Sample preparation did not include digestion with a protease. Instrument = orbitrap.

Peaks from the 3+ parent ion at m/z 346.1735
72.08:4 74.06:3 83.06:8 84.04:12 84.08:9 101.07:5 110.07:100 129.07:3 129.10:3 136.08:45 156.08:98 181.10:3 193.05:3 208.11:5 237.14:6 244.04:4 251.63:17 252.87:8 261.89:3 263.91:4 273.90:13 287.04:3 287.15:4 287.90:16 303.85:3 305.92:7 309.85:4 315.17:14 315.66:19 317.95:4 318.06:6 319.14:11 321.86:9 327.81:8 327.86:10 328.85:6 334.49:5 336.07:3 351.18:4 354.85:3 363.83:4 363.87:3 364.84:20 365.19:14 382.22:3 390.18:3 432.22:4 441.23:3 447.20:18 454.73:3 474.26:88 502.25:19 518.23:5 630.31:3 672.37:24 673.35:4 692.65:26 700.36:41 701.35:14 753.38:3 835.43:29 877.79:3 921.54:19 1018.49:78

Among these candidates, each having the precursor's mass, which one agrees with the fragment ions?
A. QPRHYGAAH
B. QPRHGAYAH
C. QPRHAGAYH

C
Matched b and y fragment ions: 5 for A, 6 for B and 8 for C.

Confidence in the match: almost certain, 99%
Annotated peaks: imm Q-17 84.04; a1 101.07; imm H 110.07; internal AG 129.07; imm Y 136.08; y1 156.08; b2-18 208.11; b4-17^2 251.63; b5-17^2 287.15; b6-18^2 315.17; b6-17^2 315.66; y2 319.14; b3-17 365.19; b3 382.22; y3 390.18; b8-18^2 432.22; b8^2 441.23; y4 447.20; y8^2 454.73; b4-17 502.25; y5 518.23; b6-17 630.31; b7-18 700.36; b7-17 701.35